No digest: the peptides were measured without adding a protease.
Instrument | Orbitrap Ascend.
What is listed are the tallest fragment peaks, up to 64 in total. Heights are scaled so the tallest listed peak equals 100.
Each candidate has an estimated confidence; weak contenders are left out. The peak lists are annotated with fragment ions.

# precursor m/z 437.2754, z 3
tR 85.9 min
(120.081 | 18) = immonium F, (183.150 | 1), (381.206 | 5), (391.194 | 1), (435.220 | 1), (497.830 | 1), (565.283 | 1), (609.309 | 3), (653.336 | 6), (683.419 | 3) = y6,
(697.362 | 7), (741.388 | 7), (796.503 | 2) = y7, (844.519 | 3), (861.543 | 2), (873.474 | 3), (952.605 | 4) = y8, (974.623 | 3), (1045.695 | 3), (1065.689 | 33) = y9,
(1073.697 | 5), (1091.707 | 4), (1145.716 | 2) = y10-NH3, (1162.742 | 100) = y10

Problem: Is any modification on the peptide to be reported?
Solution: None.

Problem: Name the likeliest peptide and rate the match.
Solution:
#1 FPLRLPQRIVA (very strong, 99%)